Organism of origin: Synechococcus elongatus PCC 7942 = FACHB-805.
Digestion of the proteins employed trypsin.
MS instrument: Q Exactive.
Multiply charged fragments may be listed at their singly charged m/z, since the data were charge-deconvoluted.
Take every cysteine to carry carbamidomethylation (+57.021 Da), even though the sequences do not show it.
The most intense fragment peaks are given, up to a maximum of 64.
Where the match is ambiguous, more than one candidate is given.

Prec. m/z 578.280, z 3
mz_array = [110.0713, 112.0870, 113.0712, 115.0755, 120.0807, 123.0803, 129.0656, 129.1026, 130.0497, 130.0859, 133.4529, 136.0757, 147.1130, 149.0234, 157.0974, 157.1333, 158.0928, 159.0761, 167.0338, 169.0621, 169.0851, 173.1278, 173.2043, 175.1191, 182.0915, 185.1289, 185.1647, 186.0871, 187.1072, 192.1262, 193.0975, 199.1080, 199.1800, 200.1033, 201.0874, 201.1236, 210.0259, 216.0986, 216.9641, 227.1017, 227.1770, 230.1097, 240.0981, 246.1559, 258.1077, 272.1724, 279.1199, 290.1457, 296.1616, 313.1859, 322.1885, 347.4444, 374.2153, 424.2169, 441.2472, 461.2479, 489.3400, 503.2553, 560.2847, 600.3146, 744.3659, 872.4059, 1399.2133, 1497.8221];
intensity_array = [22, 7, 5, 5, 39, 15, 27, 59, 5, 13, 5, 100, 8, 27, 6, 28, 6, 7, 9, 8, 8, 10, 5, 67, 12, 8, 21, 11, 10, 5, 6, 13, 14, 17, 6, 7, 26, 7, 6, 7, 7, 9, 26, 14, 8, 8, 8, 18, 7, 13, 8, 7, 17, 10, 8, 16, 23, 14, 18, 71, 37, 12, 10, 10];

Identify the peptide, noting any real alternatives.
QAIAGYEQQGSPEAQR (prob. 99%)

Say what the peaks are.
175.1191 [y1 +R]; 374.2153 [y3 +AQ]; 503.2553 [y4 +E]; 600.3146 [y5 +P]; 744.3659 [y7 +GS]; 200.1033 [b2 +QA]; 313.1859 [b3 +I]; 441.2472 [b5 +AG]; 158.0928 [y1-NH3]; 182.0915 [b2-H2O]; 296.1616 [b3-NH3]; 424.2169 [b5-NH3]; 112.0870 [immonium R-NH3]; 136.0757 [immonium Y]

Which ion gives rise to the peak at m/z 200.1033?
Peak m/z 200.1033 -> b2: the first 2 residues (QA), charge 1+.

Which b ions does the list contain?
b2, b3 and b5.

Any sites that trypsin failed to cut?
None present.

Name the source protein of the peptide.
TPR repeat-containing protein Synpcc7942_0270 (Synpcc7942_0270, P42460), residues 376 to 391.